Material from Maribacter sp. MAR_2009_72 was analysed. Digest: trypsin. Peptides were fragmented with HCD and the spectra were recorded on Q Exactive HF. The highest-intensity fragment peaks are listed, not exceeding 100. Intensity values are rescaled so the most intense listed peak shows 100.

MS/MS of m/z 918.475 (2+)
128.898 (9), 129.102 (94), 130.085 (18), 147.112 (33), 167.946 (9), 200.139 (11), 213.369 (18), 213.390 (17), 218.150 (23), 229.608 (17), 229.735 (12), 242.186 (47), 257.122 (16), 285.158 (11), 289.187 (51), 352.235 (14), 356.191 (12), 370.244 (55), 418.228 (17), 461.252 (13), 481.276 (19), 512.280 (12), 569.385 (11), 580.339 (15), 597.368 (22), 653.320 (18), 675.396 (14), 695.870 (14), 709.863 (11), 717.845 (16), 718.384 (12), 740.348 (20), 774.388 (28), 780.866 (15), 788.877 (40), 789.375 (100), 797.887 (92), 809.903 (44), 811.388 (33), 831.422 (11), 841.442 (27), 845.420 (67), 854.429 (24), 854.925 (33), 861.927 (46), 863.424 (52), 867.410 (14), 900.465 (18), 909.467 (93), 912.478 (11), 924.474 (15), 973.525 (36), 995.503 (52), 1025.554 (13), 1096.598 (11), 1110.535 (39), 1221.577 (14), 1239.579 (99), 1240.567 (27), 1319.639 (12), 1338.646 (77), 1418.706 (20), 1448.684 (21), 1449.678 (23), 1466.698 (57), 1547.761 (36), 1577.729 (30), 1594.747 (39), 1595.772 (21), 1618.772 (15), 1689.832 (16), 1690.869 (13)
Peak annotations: nothing assigned
Hits: not identified
Measured neutral mass: 1834.935 Da